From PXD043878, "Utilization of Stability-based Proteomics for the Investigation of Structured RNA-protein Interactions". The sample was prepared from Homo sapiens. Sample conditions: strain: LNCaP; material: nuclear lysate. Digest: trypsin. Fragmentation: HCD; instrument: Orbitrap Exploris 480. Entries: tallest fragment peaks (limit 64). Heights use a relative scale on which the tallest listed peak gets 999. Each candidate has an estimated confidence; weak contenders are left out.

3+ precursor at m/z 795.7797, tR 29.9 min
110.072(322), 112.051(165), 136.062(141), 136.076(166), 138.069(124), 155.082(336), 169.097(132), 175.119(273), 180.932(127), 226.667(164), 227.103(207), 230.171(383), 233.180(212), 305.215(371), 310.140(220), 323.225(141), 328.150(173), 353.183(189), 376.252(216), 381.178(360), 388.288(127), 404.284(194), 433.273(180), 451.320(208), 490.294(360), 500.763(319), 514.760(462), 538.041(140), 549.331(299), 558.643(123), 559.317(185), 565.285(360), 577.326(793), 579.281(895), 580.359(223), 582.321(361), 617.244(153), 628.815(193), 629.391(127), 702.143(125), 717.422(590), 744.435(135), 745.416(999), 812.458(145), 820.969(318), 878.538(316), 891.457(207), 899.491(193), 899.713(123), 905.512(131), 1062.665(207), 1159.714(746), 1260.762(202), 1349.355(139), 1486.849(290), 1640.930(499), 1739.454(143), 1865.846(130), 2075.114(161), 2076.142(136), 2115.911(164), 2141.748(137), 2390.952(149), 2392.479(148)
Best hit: (+304.21)-AGGSPAPGPETPAISPSK(+304.21)R
Confidence: 0.99
Molecular formula: C92[13C]14H175N25[15N]4O32 | Monoisotopic mass: 2384.3309 Da | Precursor error: -5.7 ppm | Backbone bonds with an ion: 11 of 18 | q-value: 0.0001 | Taxon: Homo sapiens | Observed mass: 2384.317 Da | Order taken from the database: P5-A6, P7-G8, P9-E10, A13-I14, S15-K18
Ion assignments:
110.072(322) [?], 112.051(165) [?], 136.062(141) [?], 136.076(166) [?], 138.069(124) [?], 155.082(336) [?], 169.097(132) [?], 175.119(273) [y1], 180.932(127) [?], 226.667(164) [?], 227.103(207) [?], 230.171(383) [?], 233.180(212) [?], 305.215(371) [tag ion], 310.140(220) [int PET-18], 323.225(141) [?], 328.150(173) [int PET], 353.183(189) [int SPAP], 376.252(216) [b1], 381.178(360) [int PGPE], 388.288(127) [?], 404.284(194) [?], 433.273(180) [b2], 451.320(208) [?], 490.294(360) [b3], 500.763(319) [?], 514.760(462) [?], 538.041(140) [?], 549.331(299) [a4], 558.643(123) [?], 559.317(185) [b4-18], 565.285(360) [?], 577.326(793) [b4], 579.281(895) [int PGPETP], 580.359(223) [y8^2+], 582.321(361) [?], 617.244(153) [?], 628.815(193) [?], 629.391(127) [?], 702.143(125) [?], 717.422(590) [a6], 744.435(135) [?], 745.416(999) [b6], 812.458(145) [y13-17^2+], 820.969(318) [y13^2+], 878.538(316) [y5], 891.457(207) [?], 899.491(193) [b8], 899.713(123) [?], 905.512(131) [?], 1062.665(207) [y7], 1159.714(746) [y8], 1260.762(202) [y9], 1349.355(139) [?], 1486.849(290) [y11], 1640.930(499) [y13], 1739.454(143) [?], 1865.846(130) [?], 2075.114(161) [?], 2076.142(136) [?], 2115.911(164) [?], 2141.748(137) [?], 2390.952(149) [?], 2392.479(148) [?]